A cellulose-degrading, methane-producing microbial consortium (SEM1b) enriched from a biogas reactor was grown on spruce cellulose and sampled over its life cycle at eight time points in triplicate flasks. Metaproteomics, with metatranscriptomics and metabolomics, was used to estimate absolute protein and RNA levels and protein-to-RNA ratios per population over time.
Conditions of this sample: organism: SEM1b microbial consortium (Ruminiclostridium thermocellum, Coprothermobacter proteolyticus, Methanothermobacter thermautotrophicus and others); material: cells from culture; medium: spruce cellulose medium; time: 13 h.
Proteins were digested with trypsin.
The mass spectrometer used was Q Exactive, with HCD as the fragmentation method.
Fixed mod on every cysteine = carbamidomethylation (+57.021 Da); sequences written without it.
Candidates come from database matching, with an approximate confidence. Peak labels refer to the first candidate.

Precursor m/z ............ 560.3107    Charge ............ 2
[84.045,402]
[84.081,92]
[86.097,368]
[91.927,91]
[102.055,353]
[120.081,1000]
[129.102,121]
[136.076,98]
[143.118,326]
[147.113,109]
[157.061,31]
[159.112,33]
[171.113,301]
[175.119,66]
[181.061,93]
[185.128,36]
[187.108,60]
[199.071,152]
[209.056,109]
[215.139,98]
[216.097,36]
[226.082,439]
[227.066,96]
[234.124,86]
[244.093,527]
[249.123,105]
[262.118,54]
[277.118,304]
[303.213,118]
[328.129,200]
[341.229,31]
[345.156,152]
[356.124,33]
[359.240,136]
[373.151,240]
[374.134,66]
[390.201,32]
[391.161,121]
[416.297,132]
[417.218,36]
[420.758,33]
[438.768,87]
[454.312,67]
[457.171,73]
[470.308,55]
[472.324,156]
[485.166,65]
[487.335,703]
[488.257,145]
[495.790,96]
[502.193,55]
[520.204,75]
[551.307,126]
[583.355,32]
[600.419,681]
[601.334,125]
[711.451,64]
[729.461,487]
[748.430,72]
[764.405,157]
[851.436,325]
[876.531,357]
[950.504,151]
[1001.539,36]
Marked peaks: 147.113 (y1), 303.213 (y2), 416.297 (y3), 487.335 (y4), 600.419 (y5), 729.461 (y6), 876.531 (y7), 438.768 (y7++), 495.790 (y8++), 244.093 (b2), 391.161 (b3), 520.204 (b4), 129.102 (y1-H2O), 470.308 (y4-NH3), 711.451 (y6-H2O), 226.082 (b2-H2O), 227.066 (b2-NH3), 373.151 (b3-H2O), 374.134 (b3-NH3), 502.193 (b4-H2O), 102.055 (a1), 216.097 (a2), 551.307 (precursor-H2O++), 185.128 (internal IA), 234.124 (internal NF-CO), 249.123 (internal FE-CO), 262.118 (internal NF), 277.118 (internal FE), 341.229 (internal ALR), 390.201 (internal FEI), 454.312 (internal IALR), 84.045 (imm. E-H2O), 84.081 (imm. K-NH3), 86.097 (imm. L/I), 120.081 (imm. F)
Peptide matches:
1. ENFEIALRK (99%)
Modifications: none; Theoretical neutral mass: 1118.6084 Da; Intensity explained: 70%; Bond coverage: 8 of 8; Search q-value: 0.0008; Protein: Pyruvate/ketoisovalerate oxidoreductase, catalytic domain-containing protein (Cthe_0864, A3DDR9); Position in protein: 146-154; Neutral mass: 1118.607 Da; Order taken from the database: none